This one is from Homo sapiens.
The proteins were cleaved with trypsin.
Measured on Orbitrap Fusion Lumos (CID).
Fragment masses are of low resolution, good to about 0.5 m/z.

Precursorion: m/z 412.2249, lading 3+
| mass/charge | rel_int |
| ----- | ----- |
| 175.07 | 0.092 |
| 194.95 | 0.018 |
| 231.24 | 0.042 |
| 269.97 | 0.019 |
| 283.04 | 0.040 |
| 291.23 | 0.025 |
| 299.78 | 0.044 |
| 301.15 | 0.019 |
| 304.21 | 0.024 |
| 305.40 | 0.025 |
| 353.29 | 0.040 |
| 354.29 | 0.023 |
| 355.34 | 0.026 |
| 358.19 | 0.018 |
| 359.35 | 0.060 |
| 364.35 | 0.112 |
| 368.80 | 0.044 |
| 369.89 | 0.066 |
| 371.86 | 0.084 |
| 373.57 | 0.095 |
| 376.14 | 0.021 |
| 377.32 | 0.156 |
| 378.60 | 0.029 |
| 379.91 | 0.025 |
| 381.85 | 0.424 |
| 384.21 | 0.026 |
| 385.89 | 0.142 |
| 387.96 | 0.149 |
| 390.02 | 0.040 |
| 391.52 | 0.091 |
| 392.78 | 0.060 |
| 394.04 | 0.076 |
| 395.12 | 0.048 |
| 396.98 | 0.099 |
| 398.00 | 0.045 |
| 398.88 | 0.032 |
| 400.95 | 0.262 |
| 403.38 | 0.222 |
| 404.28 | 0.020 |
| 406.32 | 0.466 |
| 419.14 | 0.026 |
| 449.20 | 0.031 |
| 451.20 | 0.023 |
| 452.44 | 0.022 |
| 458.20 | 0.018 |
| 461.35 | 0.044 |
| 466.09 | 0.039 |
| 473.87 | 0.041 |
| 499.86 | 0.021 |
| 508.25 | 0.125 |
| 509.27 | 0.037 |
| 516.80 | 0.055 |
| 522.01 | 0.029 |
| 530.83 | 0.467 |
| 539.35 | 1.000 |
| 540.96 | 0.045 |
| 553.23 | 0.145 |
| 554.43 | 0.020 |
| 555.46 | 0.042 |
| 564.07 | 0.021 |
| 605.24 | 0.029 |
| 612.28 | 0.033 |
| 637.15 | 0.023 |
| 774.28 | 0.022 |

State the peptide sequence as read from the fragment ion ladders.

A neutral mass of 1233.653 Da follows from the precursor at m/z 412.2249 with charge 3+.

y ions read from the C-terminal end; the starting point is water plus a proton (19.018):
y1 175.07: +156.05 = R
y2 304.21: +129.14 = E
y3 451.20: +146.99 = F
y4 508.25: +57.05 = G
y5 637.15: +128.90 = E
y6 774.28: +137.13 = H
From: last y ion; to: whole peptide (MH+); difference: 460.38 = R with the terminal +304.21

Answer: the peptide is (tmtpro)-RHEGFER, with calculated mass 1233.654 Da.

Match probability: 98%
Fragment matches:
y1: 175.07
y2: 304.21
b3(2+): 364.35
y6(2+): 387.96
parent-H2O(3+): 406.32
y3: 451.20
b1: 461.35
y4: 508.25
y4 iso1: 509.27
b6(2+): 530.83
y5: 637.15
y6: 774.28